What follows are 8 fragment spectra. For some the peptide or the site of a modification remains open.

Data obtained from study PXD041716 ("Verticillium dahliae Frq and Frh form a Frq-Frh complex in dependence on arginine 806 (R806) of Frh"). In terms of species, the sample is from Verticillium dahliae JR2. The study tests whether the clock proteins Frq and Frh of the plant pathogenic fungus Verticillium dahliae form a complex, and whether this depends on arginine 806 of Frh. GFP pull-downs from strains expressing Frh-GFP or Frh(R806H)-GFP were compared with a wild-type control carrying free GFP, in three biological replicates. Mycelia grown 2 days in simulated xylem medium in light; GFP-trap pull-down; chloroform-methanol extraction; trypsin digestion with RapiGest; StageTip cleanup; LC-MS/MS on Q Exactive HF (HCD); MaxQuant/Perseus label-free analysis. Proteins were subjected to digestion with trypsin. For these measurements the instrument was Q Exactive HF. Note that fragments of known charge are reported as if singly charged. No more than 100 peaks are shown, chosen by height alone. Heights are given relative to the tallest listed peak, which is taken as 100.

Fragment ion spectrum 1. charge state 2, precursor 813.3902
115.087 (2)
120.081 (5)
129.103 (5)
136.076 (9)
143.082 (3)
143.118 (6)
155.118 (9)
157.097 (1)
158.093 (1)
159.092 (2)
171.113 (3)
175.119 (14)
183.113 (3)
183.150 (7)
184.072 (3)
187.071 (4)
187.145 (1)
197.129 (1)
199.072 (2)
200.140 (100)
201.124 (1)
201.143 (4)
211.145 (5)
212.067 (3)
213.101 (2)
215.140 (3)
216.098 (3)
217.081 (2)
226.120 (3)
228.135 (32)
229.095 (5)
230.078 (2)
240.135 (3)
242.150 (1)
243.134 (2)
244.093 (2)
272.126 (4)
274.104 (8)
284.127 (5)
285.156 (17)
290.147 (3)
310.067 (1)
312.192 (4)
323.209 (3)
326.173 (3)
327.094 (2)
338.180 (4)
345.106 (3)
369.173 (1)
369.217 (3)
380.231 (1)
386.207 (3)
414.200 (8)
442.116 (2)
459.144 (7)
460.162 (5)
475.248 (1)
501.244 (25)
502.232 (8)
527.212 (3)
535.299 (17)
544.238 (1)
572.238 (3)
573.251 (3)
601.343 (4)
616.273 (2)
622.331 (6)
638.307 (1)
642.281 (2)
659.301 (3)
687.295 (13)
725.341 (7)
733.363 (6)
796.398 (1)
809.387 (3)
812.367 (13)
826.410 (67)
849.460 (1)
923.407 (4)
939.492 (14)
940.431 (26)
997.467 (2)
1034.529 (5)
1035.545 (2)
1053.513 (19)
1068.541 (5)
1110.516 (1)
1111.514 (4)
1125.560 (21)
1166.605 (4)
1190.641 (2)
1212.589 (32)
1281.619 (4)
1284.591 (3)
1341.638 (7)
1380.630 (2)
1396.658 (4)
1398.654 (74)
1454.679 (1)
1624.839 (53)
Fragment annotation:
175.119	y(1) +R
338.180	y(2) +Y
501.244	y(3) +Y
616.273	y(4) +D
826.410	y(6) +PL
939.492	y(7) +I
1068.541	y(8) +E
1212.589	y(10) +SG
1341.638	y(11) +E
1398.654	y(12) +G
228.135	b(2) +[+57.0215]-AV
285.156	b(3) +G
414.200	b(4) +E
687.295	b(7) +SGE
158.093	y(1)-17
809.387	y(6)-17
200.140	a(2)
659.301	a(7)
129.103	int VG-28
157.097	int VG
183.150	int IP-28
187.071	int GE
199.072	int ES-18
211.145	int IP
215.140	int EI-28
217.081	int ES
243.134	int EI
274.104	int GES
326.173	int PLD
136.076	Y immonium
201.143	a(2)+i
ID: [+57.0215]-AVGESGEIPLDYYR
Assignment confidence: 70%

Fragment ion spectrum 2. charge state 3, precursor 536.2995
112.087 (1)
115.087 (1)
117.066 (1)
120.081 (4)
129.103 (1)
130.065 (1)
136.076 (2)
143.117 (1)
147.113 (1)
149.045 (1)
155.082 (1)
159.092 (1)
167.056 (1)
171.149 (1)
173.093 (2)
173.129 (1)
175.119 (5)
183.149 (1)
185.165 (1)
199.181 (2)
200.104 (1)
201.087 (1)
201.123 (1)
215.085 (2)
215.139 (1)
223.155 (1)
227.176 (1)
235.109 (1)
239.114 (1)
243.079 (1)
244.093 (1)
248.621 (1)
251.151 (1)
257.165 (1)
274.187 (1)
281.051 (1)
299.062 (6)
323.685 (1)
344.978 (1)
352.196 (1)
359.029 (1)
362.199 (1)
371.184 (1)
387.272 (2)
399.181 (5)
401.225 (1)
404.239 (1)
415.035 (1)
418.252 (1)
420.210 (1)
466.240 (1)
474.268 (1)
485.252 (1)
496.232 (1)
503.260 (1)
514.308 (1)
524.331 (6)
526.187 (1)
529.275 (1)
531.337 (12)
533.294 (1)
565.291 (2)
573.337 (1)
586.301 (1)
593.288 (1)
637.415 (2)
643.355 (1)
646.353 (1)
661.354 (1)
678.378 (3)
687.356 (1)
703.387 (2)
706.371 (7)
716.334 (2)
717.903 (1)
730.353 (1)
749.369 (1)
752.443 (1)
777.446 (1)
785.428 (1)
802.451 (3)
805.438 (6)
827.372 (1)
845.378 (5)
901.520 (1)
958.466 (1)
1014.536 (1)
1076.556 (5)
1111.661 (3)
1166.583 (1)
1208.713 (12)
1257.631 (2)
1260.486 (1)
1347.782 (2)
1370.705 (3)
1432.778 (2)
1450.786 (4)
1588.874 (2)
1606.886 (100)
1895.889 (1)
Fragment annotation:
175.119	y(1) +R
418.252	y(3) +SR
531.337	y(4) +I
323.685	y(5)^2 +D
703.387	y(6) +G
352.196	y(6)^2
802.451	y(7) +V
901.520	y(8) +V
1111.661	y(10) +PI
1208.713	y(11) +P
243.079	b(2) +C[+39.9949]V
399.181	b(3) +R
496.232	b(4) +P
248.621	b(4)^2
593.288	b(5) +P
706.371	b(6) +I
805.438	b(7) +V
1076.556	b(10) +VGD
1432.778	b(13) +ISR
401.225	y(3)-17
514.308	y(4)-17
257.165	y(4)-18^2
785.428	y(7)-17
1347.782	y(12)-17
215.085	a(2)
371.184	a(3)
565.291	a(5)
678.378	a(6)
777.446	a(7)
1606.886	precursor
112.087	R-17 immonium
ID: C[+39.9949]VRPPIVVGDISRR
Assignment confidence: 60%

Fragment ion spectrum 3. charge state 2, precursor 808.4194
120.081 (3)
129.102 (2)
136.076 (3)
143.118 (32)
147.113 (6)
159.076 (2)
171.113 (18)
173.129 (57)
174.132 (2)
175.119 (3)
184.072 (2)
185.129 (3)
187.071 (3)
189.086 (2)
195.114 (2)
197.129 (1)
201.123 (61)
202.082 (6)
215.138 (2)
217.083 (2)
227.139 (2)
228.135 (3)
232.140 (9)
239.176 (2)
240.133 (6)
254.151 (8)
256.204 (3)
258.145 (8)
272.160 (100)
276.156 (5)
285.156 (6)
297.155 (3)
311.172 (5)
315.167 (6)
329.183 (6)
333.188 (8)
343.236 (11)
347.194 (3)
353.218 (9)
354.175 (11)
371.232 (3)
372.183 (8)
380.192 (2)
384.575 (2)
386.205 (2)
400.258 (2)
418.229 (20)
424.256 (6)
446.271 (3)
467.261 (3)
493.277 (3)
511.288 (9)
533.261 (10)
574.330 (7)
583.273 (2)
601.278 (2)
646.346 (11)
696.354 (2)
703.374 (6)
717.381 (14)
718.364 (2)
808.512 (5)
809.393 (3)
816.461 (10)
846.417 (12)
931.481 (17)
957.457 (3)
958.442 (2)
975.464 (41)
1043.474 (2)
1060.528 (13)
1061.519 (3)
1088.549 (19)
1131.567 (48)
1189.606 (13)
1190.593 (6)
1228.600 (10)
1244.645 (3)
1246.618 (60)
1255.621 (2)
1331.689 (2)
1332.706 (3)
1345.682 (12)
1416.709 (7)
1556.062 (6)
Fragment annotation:
175.119	y(1) +R
232.140	y(2) +G
333.188	y(3) +T
446.271	y(4) +I
574.330	y(5) +Q
703.374	y(6) +E
816.461	y(7) +L
931.481	y(8) +D
1060.528	y(9) +E
1131.567	y(10) +A
1244.645	y(11) +L
1331.689	y(12) +S
171.113	b(2) +AV
285.156	b(3) +N
372.183	b(4) +S
354.175	b(4)-18
467.261	b(5)-18
143.118	a(2)
254.151	int SLA-18
272.160	int SLA
297.155	int NSL-18
315.167	int NSL
386.205	int NSLA
ID: AVNSLAEDLEQITGR
Assignment confidence: 99%
Theoretical neutral mass: 1614.8213 Da

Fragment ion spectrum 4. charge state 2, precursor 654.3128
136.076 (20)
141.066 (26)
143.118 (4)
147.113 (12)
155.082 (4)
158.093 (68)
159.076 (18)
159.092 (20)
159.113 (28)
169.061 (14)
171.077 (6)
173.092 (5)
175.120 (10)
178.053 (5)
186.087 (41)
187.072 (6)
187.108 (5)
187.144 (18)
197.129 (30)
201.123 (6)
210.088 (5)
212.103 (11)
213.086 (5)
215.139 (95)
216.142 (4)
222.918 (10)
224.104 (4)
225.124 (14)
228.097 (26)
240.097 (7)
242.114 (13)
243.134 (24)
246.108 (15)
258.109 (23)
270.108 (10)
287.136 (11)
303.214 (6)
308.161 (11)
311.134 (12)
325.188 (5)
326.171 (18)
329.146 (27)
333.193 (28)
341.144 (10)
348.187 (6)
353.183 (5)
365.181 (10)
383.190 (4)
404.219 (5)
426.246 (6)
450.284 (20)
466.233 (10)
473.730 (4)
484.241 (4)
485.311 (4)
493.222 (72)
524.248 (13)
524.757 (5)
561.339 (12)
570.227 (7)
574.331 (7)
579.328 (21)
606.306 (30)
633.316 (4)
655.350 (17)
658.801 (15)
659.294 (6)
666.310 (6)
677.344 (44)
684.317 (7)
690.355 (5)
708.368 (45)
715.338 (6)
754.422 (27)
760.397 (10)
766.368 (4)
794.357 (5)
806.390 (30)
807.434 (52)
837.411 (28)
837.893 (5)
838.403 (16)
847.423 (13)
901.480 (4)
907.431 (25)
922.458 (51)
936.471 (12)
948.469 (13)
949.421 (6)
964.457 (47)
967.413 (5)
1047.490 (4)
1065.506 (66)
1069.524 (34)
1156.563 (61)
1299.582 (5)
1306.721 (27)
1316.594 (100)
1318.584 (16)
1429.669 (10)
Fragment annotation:
147.113	y(1) +K
333.193	y(2) +W
493.222	y(3) +C[+57.0215]
606.306	y(4) +I
677.344	y(5) +A
806.390	y(6) +E
907.431	y(7) +T
964.457	y(8) +G
1065.506	y(9) +T
243.134	b(2) +EL
473.730	y(8)-18^2
1047.490	y(9)-18
524.248	y(9)-18^2
225.124	b(2)-18
326.171	b(3)-18
383.190	b(4)-18
484.241	b(5)-18
684.317	b(7)-18
215.139	a(2)
159.092	W immonium
216.142	a(2)+i
ID: ELTGTEAIC[+57.0215]WK
Assignment confidence: 90%
Theoretical neutral mass: 1306.6227 Da

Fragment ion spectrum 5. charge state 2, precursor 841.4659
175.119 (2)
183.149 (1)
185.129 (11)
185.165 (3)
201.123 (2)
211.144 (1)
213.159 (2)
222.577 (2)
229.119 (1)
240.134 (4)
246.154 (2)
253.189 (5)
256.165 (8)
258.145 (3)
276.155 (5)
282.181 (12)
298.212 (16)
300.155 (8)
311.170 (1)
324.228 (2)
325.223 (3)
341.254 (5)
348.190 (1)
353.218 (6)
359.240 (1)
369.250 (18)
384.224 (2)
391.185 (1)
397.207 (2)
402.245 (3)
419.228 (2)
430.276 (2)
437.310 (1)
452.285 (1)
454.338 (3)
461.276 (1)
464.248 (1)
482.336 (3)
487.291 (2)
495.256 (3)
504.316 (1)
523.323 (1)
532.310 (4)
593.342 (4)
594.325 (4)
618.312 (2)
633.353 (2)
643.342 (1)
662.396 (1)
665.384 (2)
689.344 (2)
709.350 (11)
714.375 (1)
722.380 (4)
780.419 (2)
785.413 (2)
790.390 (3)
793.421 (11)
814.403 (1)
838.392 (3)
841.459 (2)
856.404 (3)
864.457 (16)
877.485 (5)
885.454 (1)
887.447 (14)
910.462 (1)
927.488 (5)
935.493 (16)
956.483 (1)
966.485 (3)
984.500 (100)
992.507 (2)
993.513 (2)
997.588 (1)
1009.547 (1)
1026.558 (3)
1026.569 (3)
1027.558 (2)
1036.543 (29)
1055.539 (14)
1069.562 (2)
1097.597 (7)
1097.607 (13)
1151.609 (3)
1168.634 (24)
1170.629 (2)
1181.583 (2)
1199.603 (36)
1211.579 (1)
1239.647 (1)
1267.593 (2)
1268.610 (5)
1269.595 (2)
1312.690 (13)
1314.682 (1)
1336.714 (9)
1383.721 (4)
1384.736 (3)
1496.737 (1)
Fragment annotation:
175.119	y(1) +R
246.154	y(2) +A
359.240	y(3) +L
430.276	y(4) +A
593.342	y(5) +Y
722.380	y(6) +E
793.421	y(7) +A
864.457	y(8) +A
935.493	y(9) +A
1036.543	y(10) +T
1199.603	y(11) +Y
1312.690	y(12) +L
1383.721	y(13) +A
185.129	b(2) +LA
298.212	b(3) +L
369.250	b(4) +A
482.336	b(5) +L
341.254	a(4)
454.338	a(5)
256.165	int ALA
348.190	int ALY
419.228	int YALA
461.276	int LALY
1384.736	y(13)+i
ID: LALALYTAAAEYALAR as its M+1 isotope
Assignment confidence: 90%
Theoretical neutral mass: 1679.9247 Da

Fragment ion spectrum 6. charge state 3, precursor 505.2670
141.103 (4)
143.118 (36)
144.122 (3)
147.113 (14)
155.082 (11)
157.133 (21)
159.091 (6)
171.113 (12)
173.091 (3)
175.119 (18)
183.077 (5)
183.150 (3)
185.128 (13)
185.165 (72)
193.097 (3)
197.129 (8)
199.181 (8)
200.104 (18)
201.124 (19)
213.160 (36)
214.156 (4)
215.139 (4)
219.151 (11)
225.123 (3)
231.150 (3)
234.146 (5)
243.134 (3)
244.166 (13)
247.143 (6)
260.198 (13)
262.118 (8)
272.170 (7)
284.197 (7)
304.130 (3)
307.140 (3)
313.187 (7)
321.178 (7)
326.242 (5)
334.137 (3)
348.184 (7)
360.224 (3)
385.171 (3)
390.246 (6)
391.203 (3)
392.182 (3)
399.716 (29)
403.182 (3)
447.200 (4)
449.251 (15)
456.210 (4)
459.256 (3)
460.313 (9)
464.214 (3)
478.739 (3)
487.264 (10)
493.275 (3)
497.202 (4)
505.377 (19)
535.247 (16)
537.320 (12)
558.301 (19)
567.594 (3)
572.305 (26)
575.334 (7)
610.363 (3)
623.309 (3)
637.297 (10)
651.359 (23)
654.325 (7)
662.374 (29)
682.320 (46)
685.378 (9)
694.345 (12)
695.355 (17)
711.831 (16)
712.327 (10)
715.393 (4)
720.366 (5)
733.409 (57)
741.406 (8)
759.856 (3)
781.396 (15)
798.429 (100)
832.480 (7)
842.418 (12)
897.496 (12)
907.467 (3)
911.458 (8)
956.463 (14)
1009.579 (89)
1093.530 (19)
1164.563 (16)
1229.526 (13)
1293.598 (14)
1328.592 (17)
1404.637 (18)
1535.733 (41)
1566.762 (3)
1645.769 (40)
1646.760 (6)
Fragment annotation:
147.113	y(1) +K
260.198	y(2) +I
460.313	y(4) +SL
575.334	y(5) +D
662.374	y(6) +S
733.409	y(7) +A
832.480	y(8) +V
464.214	b(3) +[+57.0215]-KYD
535.247	b(4) +A
682.320	b(5) +F
781.396	b(6) +V
391.203	b(6)^2
715.393	y(7)-18
654.325	a(5)
ID: [+57.0215]-KYDAFVASDSLIK
Assignment confidence: 35%
Other possibilities: K[+57.0215]YDAFVASDSLIK (confidence 20%); KYD[+57.0215]AFVASDSLIK (confidence 10%)

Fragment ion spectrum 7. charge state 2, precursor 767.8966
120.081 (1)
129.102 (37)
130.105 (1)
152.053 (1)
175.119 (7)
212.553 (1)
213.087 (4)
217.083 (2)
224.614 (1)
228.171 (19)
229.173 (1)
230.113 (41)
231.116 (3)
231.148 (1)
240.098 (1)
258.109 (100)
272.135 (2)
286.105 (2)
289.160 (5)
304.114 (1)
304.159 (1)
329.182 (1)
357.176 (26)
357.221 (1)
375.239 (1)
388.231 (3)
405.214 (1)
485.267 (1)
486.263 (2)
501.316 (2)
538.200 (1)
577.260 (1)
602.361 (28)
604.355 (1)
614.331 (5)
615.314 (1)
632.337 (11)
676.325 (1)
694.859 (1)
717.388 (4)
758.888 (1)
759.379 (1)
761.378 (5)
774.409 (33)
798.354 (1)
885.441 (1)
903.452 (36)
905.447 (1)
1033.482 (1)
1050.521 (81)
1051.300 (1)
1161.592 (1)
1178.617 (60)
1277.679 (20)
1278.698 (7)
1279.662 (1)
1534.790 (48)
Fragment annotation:
175.119	y(1) +R
289.160	y(2) +N
388.231	y(3) +V
501.316	y(4) +L
602.361	y(5) +T
717.388	y(6) +D
774.409	y(7) +G
903.452	y(8) +E
1050.521	y(9) +F
1178.617	y(10) +K
1277.679	y(11) +V
258.109	b(2) +[+57.0215]-AE
357.176	b(3) +V
485.267	b(4) +K
632.337	b(5) +F
761.378	b(6) +E
272.135	y(2)-17
885.441	y(8)-18
1161.592	y(10)-17
694.859	y(12)-18^2
240.098	b(2)-18
614.331	b(5)-18
615.314	b(5)-17
230.113	a(2)
329.182	a(3)
758.888	precursor-18^2
759.379	precursor-17^2
1534.790	precursor
217.083	int DT
228.171	int VK
375.239	int VKF
405.214	int KFE
120.081	F immonium
229.173	int VK+i
231.116	a(2)+i
ID: [+57.0215]-AEVKFEGDTLVNR
Assignment confidence: 70%

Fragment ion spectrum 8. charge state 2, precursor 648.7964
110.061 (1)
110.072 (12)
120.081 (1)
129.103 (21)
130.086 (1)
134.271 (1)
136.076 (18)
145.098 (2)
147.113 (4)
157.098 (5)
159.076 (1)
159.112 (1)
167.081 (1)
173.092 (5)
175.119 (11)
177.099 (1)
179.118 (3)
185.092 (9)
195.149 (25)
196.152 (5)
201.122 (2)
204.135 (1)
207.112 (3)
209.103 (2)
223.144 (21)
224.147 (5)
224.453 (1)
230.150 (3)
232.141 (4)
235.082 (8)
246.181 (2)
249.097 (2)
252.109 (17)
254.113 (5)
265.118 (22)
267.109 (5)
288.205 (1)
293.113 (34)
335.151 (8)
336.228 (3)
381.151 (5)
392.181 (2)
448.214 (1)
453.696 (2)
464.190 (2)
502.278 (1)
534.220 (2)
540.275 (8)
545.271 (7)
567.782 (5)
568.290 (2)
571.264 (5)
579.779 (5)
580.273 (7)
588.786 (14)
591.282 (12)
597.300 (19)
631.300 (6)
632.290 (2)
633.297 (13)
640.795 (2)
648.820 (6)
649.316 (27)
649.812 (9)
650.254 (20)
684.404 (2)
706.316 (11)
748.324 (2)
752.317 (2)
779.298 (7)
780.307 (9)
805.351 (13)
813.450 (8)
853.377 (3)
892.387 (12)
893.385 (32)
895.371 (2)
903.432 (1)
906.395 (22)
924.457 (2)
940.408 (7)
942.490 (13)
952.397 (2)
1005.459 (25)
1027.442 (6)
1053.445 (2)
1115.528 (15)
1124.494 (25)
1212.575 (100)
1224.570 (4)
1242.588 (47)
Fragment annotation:
175.119	y(1) +R
853.377	y(7)
940.408	y(8) +S
1027.442	y(9) +S
1124.494	y(10) +P
173.092	b(2) +AT
591.282	b(6)
706.316	b(7) +N[+0.9840]
145.098	a(2)
120.081	F immonium
ID: ATPSSFN[+0.9840]SQSNR
Assignment confidence: 80%